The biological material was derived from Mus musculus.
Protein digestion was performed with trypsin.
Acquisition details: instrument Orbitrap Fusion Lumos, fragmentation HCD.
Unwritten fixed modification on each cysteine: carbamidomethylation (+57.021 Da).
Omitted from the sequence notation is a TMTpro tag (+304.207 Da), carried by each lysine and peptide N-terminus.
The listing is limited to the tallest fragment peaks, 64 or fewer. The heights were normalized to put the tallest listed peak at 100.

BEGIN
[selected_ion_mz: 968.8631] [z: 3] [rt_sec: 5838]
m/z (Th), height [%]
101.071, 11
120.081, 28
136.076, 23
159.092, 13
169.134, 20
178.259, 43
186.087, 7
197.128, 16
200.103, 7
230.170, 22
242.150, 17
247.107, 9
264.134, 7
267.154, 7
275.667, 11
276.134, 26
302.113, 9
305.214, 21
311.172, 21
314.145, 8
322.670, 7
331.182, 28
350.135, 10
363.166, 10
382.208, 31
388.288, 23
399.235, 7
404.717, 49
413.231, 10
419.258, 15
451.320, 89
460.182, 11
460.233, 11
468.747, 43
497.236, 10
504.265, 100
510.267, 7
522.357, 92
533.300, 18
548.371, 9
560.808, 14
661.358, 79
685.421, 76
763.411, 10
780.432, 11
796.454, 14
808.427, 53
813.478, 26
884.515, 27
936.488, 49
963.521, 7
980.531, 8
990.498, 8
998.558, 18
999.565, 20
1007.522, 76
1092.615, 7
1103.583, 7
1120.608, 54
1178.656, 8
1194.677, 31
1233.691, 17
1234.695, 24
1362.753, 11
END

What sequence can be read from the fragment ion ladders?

The neutral mass calculated from the precursor m/z 968.8631 and charge 3+ is 2903.567 Da.

From the C-terminus, the y series, with water plus one proton (19.018) as its origin:
y1 451.320: +432.302 = K(+304.21)
y2 522.357: +71.037 = A
y3 685.421: +163.064 = Y
y4 813.478: +128.057 = Q
y5 884.515: +71.037 = A
y6 998.558: +114.043 = N
y8 1194.677: +196.119 = a gap that could be P + V
Intact peptide (MH+) less the final y ion: 1709.90 = an unresolved gap

b ions in order from the N-terminus, measured from a proton (1.007):
b1 419.258: +418.251 = N with the terminal +304.21
b2 533.300: +114.042 = N
b3 661.358: +128.058 = Q
b4 808.427: +147.069 = F
b5 936.488: +128.061 = Q
b6 1007.522: +71.034 = A
b7 1120.608: +113.086 = L/I
b8 1233.691: +113.083 = L/I

The complement of y 1194.677 lies 477.21 from b 1233.691: an unresolved gap

Partial sequence: NNQFQALL(477.21 Da)(196.119 Da)NAQYAK. I and L are not distinguished.

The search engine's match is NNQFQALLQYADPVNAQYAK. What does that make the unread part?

477.21 Da is QYAD, whose residues add up to 477.186.
196.119 Da is PV, whose residues add up to 196.121.
Its calculated mass is 2903.543 Da, and the precursor gives 2903.567.

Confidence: 0.90
Assigned peaks: 522.357 (y2), 451.320 (y1), 661.358 (b3), 1007.522 (b6), 685.421 (y3), 1120.608 (b7), 808.427 (b4), 936.488 (b5), 1194.677 (y8), 382.208 (internal PVNA), 120.081 (immonium F), 884.515 (y5), 813.478 (y4), 276.134 (internal QF), 1234.695 (b8 M+1), 136.076 (immonium Y), 305.214 (intact tag), 311.172 (internal PVN), 169.134 (internal PV-CO), 999.565 (y6 M+1), 533.300 (b2), 998.558 (y6), 242.150 (internal LQ), 1233.691 (b8), 197.128 (internal PV), 419.258 (b1), 796.454 (y4-NH3), 780.432 (a4), 101.071 (immonium Q), 363.166 (internal QYA), 350.135 (internal YAD), 990.498 (b6-NH3), 314.145 (internal NAQ), 510.267 (internal PVNAQ), 1103.583 (b7-NH3), 200.103 (internal QA), 1092.615 (a7), 186.087 (internal NA)